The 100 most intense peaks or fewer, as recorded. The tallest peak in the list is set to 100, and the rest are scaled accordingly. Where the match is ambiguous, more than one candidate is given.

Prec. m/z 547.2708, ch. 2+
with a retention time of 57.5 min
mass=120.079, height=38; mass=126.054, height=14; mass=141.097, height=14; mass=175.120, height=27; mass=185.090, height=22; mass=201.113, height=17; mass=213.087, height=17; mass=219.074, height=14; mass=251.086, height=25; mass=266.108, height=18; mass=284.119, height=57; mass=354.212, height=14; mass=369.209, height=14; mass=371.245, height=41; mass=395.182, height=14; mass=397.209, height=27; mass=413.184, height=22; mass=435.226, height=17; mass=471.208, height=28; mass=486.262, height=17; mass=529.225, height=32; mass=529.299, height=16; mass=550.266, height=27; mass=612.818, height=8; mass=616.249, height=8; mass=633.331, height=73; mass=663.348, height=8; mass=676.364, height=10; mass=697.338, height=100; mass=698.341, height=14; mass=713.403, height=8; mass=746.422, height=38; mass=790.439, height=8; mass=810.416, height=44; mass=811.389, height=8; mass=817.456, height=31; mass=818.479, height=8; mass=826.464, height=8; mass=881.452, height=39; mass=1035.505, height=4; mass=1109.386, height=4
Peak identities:
120.079 → imm(F)
175.120 → y1
185.090 → a2
213.087 → b2
284.119 → b3
397.209 → b4
550.266 → y4
697.338 → y5
698.341 → y5 isotope
746.422 → y6-CH4SO
810.416 → y6
817.456 → y7-CH4SO
881.452 → y7
Best candidate: DPALFDM[+15.9949]LR
Confidence: 0.99
Molecular formula: C48H76N12O15S
Calculated mass: 1092.5274 Da
Matched intensity: 50%
Cleavages seen: 5 of 8
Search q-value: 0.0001
Order not shown by the fragments: D1-P2, D6-L8

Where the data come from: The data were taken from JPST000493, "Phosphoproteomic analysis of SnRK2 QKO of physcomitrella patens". Conditions of this sample: organism: Physcomitrella patens. Digested with trypsin. Measurements were performed with TripleTOF 5600 as the instrument.